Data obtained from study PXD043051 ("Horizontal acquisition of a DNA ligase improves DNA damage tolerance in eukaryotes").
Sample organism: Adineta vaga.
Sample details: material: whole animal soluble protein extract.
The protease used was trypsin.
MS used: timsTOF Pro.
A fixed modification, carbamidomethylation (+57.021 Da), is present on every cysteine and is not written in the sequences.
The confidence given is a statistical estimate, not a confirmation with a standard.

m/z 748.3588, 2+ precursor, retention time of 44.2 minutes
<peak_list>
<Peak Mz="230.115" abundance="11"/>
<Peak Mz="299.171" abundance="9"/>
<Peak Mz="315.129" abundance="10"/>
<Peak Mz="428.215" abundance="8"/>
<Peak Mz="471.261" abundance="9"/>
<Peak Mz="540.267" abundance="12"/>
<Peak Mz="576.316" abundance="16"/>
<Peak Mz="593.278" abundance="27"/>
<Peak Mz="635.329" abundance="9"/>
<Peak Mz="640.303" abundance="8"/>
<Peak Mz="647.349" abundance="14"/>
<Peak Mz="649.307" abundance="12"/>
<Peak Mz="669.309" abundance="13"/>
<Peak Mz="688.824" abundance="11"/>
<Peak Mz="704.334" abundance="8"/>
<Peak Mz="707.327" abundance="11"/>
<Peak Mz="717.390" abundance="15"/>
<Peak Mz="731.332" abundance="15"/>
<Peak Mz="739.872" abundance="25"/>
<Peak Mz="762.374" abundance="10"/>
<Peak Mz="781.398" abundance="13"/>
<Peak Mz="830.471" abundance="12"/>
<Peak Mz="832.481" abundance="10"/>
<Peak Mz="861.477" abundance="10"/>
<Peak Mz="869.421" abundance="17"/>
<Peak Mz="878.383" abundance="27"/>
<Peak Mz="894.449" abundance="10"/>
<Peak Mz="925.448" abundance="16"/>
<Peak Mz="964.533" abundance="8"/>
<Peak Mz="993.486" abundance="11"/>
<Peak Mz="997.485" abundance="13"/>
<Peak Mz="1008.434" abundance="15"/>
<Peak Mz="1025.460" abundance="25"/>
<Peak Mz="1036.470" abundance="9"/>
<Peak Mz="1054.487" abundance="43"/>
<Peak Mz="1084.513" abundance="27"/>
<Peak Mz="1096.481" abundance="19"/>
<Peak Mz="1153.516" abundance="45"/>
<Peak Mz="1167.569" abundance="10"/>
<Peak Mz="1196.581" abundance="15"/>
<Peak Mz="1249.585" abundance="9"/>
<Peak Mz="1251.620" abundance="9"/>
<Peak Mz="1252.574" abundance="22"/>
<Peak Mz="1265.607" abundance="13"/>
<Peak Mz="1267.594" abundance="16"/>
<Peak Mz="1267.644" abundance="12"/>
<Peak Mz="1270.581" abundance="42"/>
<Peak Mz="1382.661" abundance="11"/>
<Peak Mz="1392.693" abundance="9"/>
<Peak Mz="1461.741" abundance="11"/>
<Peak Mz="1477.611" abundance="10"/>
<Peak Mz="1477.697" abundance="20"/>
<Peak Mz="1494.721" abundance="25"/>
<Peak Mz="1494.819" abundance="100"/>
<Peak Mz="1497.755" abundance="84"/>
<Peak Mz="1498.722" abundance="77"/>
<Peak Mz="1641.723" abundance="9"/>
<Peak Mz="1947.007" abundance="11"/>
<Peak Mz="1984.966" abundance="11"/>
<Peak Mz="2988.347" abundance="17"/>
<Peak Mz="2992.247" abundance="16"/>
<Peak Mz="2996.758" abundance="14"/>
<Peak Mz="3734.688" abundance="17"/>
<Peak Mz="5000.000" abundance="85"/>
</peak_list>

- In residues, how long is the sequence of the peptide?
  The peptide is 14 residues long.

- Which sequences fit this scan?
  TQLGAFGNNPSMMK (0.99)

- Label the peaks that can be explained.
  m/z 593.278: y5
m/z 707.327: y6
m/z 878.383: y8
m/z 1025.460: y9
m/z 1096.481: y10
m/z 1153.516: y11
m/z 230.115: b2
m/z 471.261: b5
m/z 1008.434: y9-NH3
m/z 1249.585: y12-NH3
m/z 688.824: y13-H2O²⁺

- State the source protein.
  Huntingtin-like protein (IZO911_LOCUS32815, A0A815BVE5, Adineta steineri), residues 906 to 919 (other genes whose proteins hold it: 7).

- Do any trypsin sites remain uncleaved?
  No missed cleavages.

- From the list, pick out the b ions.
  b2 and b5.

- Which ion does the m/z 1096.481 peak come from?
  Peak m/z 1096.481 -> y10: the last 10 residues (AFGNNPSMMK), charge 1+.